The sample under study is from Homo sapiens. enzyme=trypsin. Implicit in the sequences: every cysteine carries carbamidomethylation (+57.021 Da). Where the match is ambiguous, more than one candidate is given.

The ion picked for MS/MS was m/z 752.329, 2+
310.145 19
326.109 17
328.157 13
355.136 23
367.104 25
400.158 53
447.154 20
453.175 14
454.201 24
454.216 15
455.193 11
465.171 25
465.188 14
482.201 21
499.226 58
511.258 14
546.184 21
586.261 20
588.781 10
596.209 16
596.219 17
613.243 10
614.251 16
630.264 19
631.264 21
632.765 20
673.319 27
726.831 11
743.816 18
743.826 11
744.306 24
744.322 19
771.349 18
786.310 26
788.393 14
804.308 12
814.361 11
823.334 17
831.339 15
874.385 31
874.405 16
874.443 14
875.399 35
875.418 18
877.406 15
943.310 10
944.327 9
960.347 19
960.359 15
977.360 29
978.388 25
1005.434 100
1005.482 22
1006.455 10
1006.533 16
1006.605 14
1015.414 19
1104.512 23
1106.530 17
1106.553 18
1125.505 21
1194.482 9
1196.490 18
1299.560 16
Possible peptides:
- GNNNVMSNYEAYK | moderate, 70%
- something else | very low, 30%
Identified fragments: 673.319 -> y5, 874.385 -> y7, 1005.434 -> y8, 1104.512 -> y9, 400.158 -> b4, 499.226 -> b5, 630.264 -> b6, 831.339 -> b8, 1194.482 -> b11, 482.201 -> b5-NH3, 613.243 -> b6-NH3, 743.816 -> precursor-NH3++, 744.322 -> precursor-NH3++ M+1